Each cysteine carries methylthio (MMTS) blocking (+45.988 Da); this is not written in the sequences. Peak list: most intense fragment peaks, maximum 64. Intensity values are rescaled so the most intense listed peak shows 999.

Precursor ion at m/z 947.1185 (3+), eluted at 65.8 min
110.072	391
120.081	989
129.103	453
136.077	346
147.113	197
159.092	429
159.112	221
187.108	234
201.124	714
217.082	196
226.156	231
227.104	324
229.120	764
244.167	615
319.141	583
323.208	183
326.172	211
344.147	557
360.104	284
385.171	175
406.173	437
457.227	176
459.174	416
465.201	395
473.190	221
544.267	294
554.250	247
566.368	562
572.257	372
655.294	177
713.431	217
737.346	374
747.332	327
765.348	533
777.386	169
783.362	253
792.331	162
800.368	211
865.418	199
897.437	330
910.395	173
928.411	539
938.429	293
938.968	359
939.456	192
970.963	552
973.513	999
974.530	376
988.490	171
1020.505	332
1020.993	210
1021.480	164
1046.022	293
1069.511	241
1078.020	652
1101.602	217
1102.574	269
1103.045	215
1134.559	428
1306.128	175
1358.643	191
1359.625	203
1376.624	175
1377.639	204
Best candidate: VEDDLLDVFNSSM[+15.9949]EQKPVNFNGTPK - very high
Mods: oxidation on M13
Formula: C123H191N31O44S
Theoretical neutral mass: 2838.3382 Da
Error: -1.6 ppm
Source protein: Small ribosomal subunit protein mS46 (RSM28, Q03430)
Residues whose order the peaks leave open: V1-E2, N10-Q15, P17-V18, N19-T23
Identified fragments:
m/z 973.51: y9
m/z 120.08: immonium F
m/z 229.12: b2
m/z 201.12: a2
m/z 1078.02: y19(2+)
m/z 244.17: y2
m/z 319.14: int. FNG
m/z 344.15: b3
m/z 970.96: y17(2+)
m/z 129.10: y1-H2O
m/z 1134.56: y20(2+)
m/z 459.17: b4
m/z 572.26: b5
m/z 938.97: y17-CH4SO(2+)
m/z 1020.51: y18(2+)
m/z 897.44: y16(2+)
m/z 544.27: a5
m/z 1046.02: y19-CH4SO(2+)
m/z 360.10: int. EDD
m/z 554.25: b5-H2O
m/z 1069.51: y19-NH3(2+)
m/z 226.16: y2-H2O
m/z 473.19: int. EDDL
m/z 1101.60: y10
m/z 800.37: b7
m/z 147.11: y1
m/z 1306.13: y23(2+)
m/z 777.39: y7

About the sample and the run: The sample originates from Saccharomyces cerevisiae. Digestion protease: trypsin.